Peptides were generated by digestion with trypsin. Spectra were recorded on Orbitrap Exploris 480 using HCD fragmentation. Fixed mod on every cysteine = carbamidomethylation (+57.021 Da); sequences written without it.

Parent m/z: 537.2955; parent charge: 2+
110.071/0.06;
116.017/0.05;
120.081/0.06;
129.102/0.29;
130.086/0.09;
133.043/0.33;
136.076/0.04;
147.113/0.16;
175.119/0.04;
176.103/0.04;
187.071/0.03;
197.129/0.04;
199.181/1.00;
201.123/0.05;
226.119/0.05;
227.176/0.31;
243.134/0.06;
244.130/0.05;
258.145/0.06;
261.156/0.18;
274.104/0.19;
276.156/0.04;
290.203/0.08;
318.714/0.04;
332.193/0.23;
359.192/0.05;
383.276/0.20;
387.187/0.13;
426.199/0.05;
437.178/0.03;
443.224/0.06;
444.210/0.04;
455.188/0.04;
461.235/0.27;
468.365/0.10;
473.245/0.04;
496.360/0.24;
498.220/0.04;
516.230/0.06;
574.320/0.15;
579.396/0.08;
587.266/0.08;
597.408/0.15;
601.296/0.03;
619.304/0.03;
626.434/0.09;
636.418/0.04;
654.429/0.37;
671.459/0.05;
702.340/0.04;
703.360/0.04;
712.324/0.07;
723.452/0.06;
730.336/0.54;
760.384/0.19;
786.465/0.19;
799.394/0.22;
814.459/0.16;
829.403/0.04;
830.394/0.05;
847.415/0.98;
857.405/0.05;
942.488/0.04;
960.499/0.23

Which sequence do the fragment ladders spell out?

The uncharged mass of the precursor at m/z 537.2955 (2+) is 1072.576 Da.

For the y series, read from the C-terminus and start from water plus a proton (19.018):
y1 147.113: +128.095 = K
y2 261.156: +114.043 = N
y3 332.193: +71.037 = A
y4 461.235: +129.042 = E
y5 574.320: +113.085 = L/I
y6 703.360: +129.040 = E
y7 760.384: +57.024 = G
y8 847.415: +87.031 = S
y9 960.499: +113.084 = L/I
From the last y ion to the intact peptide (MH+): 113.08 = L/I

ILSGEIEANK is the matched peptide, and its calculated mass is 1072.576 Da. Note that the steps do not separate L from I.

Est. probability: 0.99
Fragment annotation: y1-H2O at 129.10; y1-NH3 at 130.09; y1 at 147.11; internal GE at 187.07; a2 at 199.18; internal LS at 201.12; b2 at 227.18; internal EI at 243.13; y2-NH3 at 244.13; internal LSG at 258.15; y2 at 261.16; internal SGE at 274.10; y3 at 332.19; internal LSGE at 387.19; y4-H2O at 443.22; y4-NH3 at 444.21; y4 at 461.24; y5 at 574.32; y6 at 703.36; y7 at 760.38; y8-H2O at 829.40; y8-NH3 at 830.39; y8 at 847.42; y9-H2O at 942.49; y9 at 960.50